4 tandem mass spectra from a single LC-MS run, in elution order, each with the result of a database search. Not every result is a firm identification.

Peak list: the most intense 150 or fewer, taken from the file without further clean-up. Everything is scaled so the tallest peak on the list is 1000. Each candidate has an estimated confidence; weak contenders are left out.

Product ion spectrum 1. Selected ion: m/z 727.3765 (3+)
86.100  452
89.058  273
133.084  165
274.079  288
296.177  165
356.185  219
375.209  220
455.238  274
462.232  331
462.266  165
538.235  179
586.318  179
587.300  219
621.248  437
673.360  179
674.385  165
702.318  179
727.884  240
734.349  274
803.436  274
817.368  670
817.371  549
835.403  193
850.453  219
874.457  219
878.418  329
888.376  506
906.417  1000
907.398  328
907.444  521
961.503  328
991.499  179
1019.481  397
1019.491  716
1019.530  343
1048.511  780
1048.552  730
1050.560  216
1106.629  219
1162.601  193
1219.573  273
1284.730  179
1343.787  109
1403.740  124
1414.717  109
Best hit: (cam)-RYDELTALLSSAEVISDIK
Confidence: about even, 55%
Next best: RYD(cam)ELTALLSSAEVISDIK, less likely, 10%; RYDE(cam)LTALLSSAEVISDIK, less likely, 5%
Localization is not certain.
Precursor neutral mass: 2179.108 Da
Labelled peaks (first sequence): 375.209 is y3, 462.266 is y4, 674.385 is y6, 803.436 is y7, 874.457 is y8, 961.503 is y9, 1048.552 is y10, 673.360 is y13++, 621.248 is b4, 734.349 is b5, 835.403 is b6, 906.417 is b7, 1019.530 is b8, 1219.573 is b10, 817.371 is b6-H2O, 888.376 is b7-H2O, 878.418 is a7, 991.499 is a8

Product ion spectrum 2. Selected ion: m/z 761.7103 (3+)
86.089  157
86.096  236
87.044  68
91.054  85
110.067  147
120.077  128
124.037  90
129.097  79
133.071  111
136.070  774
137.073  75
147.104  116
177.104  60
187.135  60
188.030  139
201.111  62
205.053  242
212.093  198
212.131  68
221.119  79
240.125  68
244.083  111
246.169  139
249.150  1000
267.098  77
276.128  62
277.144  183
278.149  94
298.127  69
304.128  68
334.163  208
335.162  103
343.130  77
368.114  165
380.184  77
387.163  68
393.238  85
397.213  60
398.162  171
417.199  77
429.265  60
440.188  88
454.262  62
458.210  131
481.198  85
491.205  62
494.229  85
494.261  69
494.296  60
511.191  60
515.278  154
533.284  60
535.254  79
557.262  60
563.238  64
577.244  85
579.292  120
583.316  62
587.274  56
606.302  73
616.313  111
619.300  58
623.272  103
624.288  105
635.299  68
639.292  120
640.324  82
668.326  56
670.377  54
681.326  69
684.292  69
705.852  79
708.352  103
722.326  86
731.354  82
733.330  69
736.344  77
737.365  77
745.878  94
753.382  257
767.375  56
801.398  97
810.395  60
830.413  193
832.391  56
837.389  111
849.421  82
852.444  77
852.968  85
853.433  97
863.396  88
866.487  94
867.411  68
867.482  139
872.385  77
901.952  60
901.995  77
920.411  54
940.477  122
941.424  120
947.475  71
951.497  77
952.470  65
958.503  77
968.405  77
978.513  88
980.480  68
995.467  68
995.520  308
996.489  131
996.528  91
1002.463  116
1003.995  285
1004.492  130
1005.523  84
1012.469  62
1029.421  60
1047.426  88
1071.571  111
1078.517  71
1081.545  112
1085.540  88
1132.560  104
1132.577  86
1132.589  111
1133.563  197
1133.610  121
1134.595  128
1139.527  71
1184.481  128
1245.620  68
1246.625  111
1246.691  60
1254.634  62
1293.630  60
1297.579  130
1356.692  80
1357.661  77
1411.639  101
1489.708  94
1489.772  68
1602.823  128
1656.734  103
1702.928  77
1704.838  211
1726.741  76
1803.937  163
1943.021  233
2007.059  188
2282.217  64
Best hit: LYGM(ox)VTLDQ(deam)IHEIMQTFVK
Confidence: about even, 45%
Next best: LYGM(ox)VTLDQIHEIMQ(deam)TFVK, less likely, 20%
Localization is not certain.
Precursor neutral mass: 2282.109 Da
Labelled peaks (first sequence): 393.238 is y3, 494.296 is y4, 753.382 is y6, 866.487 is y7, 995.520 is y8, 1132.577 is y9, 1245.620 is y10, 1489.708 is y12, 1602.823 is y13, 852.444 is y14++, 901.995 is y15++, 2007.059 is y17, 1003.995 is y17++, 1085.540 is y18++, 277.144 is b2, 334.163 is b3, 481.198 is b4, 681.326 is b6, 736.344 is y6-NH3, 849.421 is y7-NH3, 978.513 is y8-NH3, 1356.692 is y11-H2O, 1357.661 is y11-NH3, 995.467 is y17-NH3++, 1133.563 is b10-H2O, 249.150 is a2, 304.128 is GM(ox)V internal, 86.096 is imm L/I, 335.162 is b3 iso1, 996.528 is y8 iso1, 1004.492 is y17++ iso1

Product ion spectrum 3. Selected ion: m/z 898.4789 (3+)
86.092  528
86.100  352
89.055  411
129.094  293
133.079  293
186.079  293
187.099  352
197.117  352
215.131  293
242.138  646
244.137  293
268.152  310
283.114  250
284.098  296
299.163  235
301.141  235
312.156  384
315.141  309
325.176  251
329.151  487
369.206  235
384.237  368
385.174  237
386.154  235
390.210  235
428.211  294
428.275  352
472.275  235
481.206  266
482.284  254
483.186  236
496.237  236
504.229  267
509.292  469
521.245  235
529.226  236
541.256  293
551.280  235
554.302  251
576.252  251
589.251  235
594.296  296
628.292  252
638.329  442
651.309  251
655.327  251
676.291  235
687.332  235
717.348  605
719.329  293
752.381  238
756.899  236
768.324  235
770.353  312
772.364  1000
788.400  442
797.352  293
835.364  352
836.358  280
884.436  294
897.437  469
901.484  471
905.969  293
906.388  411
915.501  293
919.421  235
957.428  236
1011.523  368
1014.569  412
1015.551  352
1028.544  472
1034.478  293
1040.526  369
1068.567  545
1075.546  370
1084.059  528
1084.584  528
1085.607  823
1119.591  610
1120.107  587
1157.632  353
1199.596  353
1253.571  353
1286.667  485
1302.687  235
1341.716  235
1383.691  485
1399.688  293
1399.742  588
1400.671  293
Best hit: LTAGLAGADLANIINEAALLAGRN(deam)NQK
Confidence: about even, 45%
Next best: LTAGLAGADLANIINEAALLAGRNNQ(deam)K, less likely, 30%; LTAGLAGADLANIINEAALLAGRNN(deam)QK, less likely, 20%
Localization is not certain.
Organism: Helicobacter pylori
Precursor neutral mass: 2692.415 Da
Labelled peaks (first sequence): 504.229 is y4, 717.348 is y6, 788.400 is y7, 901.484 is y8, 1014.569 is y9, 1085.607 is y10, 1399.742 is y13, 756.899 is y14++, 905.969 is y17++, 1084.059 is y21++, 1119.591 is y22++, 215.131 is b2, 1068.567 is b12, 884.436 is y8-NH3, 1011.523 is y19-NH3++, 1075.546 is y21-NH3++, 325.176 is b4-H2O, 509.292 is b6-H2O, 752.381 is b9-H2O, 329.151 is GRN(deam) internal, 428.211 is INEA internal, 1120.107 is y22++ iso1

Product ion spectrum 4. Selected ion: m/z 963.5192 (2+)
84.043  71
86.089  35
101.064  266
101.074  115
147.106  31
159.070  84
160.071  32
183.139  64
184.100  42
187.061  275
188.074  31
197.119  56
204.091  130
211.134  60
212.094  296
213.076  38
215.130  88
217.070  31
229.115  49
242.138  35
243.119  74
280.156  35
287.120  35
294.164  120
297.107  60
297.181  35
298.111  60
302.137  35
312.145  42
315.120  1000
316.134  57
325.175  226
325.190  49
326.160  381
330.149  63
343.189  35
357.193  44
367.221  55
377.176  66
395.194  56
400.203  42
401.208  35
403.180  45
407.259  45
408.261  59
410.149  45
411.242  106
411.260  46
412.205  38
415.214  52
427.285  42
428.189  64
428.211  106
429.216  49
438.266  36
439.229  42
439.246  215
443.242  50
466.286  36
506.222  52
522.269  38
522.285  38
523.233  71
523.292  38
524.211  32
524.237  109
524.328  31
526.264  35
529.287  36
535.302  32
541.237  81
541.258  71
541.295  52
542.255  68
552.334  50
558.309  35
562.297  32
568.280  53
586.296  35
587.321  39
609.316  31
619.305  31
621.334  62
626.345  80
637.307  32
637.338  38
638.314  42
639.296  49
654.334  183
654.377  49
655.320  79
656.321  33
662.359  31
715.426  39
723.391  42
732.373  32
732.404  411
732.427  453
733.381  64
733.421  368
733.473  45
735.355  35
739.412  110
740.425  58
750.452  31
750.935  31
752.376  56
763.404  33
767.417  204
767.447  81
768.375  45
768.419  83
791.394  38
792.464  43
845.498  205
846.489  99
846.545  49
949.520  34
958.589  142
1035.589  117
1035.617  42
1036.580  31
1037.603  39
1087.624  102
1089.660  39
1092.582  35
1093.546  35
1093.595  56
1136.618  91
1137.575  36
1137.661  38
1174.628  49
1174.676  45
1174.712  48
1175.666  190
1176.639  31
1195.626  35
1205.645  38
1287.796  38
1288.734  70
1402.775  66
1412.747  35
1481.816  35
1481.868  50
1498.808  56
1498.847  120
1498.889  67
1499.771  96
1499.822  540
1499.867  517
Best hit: DAQIPNLSEILPLDIFK
Confidence: highly likely, 85%
Chemical formula: C89H144N20O27
Theoretical neutral mass: 1925.0510 Da
Precursor mass error: -14.1 ppm
Precursor neutral mass: 1925.024 Da
Labelled peaks: 147.106 is y1, 407.259 is y3, 522.285 is y4, 732.427 is y6, 845.498 is y7, 958.589 is y8, 1087.624 is y9, 1174.676 is y10, 1498.847 is y13, 187.061 is b2, 315.120 is b3, 428.211 is b4, 639.296 is b6, 752.376 is b7, 535.302 is y9-H2O++, 1481.868 is y13-NH3, 297.107 is b3-H2O, 298.111 is b3-NH3, 735.355 is b7-NH3, 1176.639 is b11-H2O, 159.070 is a2, 287.120 is a3, 438.266 is IPNL internal, 439.246 is LPLD internal, 443.242 is LSEI internal, 541.258 is PNLSE internal, 654.334 is PNLSEI internal, 84.043 is imm E-H2O, 429.216 is b4 iso1, 733.421 is y6 iso1, 846.489 is y7 iso1

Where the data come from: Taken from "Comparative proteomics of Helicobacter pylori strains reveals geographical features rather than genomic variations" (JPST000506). Cleaved with trypsin.